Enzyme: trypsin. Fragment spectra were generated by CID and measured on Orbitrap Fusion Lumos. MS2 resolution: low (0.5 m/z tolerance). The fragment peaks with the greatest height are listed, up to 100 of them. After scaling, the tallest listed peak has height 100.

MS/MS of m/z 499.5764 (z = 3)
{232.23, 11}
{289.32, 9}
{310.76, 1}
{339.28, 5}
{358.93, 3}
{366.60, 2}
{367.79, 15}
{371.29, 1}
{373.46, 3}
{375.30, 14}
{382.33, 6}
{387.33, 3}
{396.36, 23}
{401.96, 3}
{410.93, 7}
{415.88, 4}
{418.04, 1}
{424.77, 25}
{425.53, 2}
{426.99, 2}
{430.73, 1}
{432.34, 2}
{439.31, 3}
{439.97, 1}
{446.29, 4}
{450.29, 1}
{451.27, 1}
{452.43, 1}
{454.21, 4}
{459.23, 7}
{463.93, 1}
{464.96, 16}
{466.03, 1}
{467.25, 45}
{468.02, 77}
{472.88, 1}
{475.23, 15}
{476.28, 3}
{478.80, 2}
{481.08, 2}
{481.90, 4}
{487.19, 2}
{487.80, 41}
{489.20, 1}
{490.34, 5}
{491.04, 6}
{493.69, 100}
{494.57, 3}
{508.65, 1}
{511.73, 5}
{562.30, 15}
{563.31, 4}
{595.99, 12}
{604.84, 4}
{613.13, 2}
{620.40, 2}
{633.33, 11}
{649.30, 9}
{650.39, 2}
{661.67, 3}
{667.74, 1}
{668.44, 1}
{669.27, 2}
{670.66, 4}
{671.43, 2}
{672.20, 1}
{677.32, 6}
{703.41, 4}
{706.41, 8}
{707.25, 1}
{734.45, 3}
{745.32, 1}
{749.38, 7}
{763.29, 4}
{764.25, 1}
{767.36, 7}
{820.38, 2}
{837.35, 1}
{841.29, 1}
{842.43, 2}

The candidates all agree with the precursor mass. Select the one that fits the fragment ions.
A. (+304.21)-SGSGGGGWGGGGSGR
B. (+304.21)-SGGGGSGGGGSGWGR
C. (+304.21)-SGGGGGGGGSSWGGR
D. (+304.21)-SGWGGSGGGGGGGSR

Answer: C

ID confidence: very strong
Peak assignments:
232.23 → y(2)
289.32 → y(3)
367.79 → b(7)++
382.33 → y(8)++
396.36 → b(8)++
410.93 → y(9)++
424.77 → b(9)++
439.31 → y(10)++
468.02 → y(11)++
475.23 → y(4)
476.28 → y(4) isotope
493.69 → precursor-H2O+++
562.30 → y(5)
595.99 → b(12)-H2O++
633.33 → b(13)++
649.30 → y(6)
650.39 → y(6) isotope
677.32 → b(6)
706.41 → y(7)
707.25 → y(7) isotope
734.45 → b(7)
763.29 → y(8)
764.25 → y(8) isotope
820.38 → y(9)